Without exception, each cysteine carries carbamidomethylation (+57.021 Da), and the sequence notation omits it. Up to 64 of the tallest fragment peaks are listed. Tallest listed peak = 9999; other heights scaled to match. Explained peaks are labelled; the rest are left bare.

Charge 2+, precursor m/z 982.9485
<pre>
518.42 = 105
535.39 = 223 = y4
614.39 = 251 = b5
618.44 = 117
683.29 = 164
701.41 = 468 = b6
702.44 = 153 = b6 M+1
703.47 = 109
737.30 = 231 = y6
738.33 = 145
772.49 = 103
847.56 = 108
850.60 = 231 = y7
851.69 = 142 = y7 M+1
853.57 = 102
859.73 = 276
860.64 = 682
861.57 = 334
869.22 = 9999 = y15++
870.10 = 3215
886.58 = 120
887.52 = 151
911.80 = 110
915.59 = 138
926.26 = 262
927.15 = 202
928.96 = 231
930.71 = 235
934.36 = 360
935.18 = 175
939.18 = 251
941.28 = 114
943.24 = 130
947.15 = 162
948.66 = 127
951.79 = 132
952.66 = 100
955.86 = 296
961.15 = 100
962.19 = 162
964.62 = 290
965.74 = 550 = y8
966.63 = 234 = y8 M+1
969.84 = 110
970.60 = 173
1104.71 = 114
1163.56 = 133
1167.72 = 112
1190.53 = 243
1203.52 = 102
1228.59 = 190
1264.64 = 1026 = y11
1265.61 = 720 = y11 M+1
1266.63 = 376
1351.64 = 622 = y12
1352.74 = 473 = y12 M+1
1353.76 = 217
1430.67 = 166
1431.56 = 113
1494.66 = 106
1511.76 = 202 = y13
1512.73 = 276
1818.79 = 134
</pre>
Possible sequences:
1. LDPQCSPSDDLSDQFIK, 99%
PTMs: only the fixed ones
Chemical formula: C83H129N21O32S
Mass error: -0.4 ppm
Bond coverage: 8 of 16
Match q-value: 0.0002
Source protein: Protein phosphatase 1 regulatory subunit 17 (Ppp1r17, Q9Z2E4)
Protein positions: 24-40
Measured neutral mass: 1963.882 Da

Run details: Source organism: Mus musculus. The proteins were cleaved with trypsin. The peptide ions were fragmented by CID; the mass spectrometer was LTQ Orbitrap. The fragment scans are low resolution (about ±0.5 m/z).